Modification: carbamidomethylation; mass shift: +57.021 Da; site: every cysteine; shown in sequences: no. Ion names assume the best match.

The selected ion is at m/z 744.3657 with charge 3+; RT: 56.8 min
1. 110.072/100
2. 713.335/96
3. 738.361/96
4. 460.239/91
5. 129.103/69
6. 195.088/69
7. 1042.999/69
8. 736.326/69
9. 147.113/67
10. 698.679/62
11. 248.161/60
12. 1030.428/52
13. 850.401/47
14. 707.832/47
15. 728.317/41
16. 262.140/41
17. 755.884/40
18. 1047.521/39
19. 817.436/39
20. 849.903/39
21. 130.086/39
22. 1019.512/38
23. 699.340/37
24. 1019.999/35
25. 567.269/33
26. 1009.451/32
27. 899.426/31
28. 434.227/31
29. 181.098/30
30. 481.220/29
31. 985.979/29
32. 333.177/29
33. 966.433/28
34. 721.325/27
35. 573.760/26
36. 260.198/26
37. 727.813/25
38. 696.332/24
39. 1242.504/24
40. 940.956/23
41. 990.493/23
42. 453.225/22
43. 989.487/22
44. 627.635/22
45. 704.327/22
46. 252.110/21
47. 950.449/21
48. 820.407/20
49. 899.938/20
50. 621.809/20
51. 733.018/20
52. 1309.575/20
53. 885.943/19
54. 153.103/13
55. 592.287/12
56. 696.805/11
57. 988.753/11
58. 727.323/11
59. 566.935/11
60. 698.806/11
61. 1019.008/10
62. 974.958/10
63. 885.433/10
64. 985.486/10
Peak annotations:
* 110.072 = imm H
* 129.103 = y1-H2O
* 130.086 = y1-NH3
* 147.113 = y1
* 195.088 = b2
* 252.110 = b3
* 262.140 = y2
* 333.177 = y3
* 434.227 = y4
* 460.239 = b5-NH3
* 592.287 = b6
* 621.809 = b11^2
* 698.679 = y20^3
* 707.832 = b13^2
* 721.325 = b7
* 738.361 = prec-H2O^3
* 755.884 = y14^2
* 817.436 = y8
* 820.407 = y15^2
* 849.903 = b16^2
* 850.401 = b16^2+i
* 899.426 = b17^2
* 940.956 = b18-H2O^2
* 985.486 = b19^2
* 989.487 = y10
* 990.493 = y18^2
* 1019.008 = y19^2
* 1042.999 = b20^2
* 1047.521 = y20^2
Putative peptide: HGGPKDEERHVGDLGNVTADK
Match probability: 99%
Mods: none; Formula: C92H147N31O34; Theoretical neutral mass: 2230.0727 Da; Mass error: +1.2 ppm; Protein: Superoxide dismutase [Cu-Zn] (SOD1, P00441); Protein's organism: Homo sapiens; Measured neutral mass: 2230.075 Da

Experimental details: This one is from Homo sapiens. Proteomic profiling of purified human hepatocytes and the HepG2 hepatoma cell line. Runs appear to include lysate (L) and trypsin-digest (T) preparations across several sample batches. Experimental condition: method: Q Exactive, LC-MS/MS. Digestion was done with trypsin. Fragmented using HCD.